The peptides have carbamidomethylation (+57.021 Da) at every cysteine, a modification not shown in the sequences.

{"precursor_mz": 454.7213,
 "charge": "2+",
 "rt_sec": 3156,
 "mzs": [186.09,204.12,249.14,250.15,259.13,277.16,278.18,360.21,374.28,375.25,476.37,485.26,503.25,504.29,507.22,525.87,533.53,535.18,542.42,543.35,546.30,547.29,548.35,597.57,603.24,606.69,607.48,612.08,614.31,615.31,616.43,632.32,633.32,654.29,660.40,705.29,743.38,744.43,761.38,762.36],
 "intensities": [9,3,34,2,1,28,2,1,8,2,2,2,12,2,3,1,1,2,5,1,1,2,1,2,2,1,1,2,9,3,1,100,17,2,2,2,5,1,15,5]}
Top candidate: FEEEGLGK (almost certain)
Mods: none; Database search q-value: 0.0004; Organism: Bdellovibrio bacteriovorus; Neutral mass: 907.428 Da
Labelled peaks: 186.09 y2-H2O+, 204.12 y2+, 249.14 a2+, 277.16 b2+, 374.28 y4+, 375.25 y4+ M+1, 503.25 y5+, 504.29 y5+ M+1, 507.22 a4+, 535.18 b4+, 614.31 y6-H2O+, 632.32 y6+, 633.32 y6+ M+1, 705.29 b6+, 743.38 y7-H2O+, 744.43 y7-H2O+ M+1, 761.38 y7+, 762.36 b7+

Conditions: Sample details: organism: Bdellovibrio bacteriovorus; material: cells; extract: sucrose gradient top fraction (soluble cytosolic proteins); method: LTQ Orbitrap Velos, CID, 120 min stepped gradient. The protease used was trypsin. Ions fragmented via CID. MS2 resolution: low (0.5 m/z tolerance).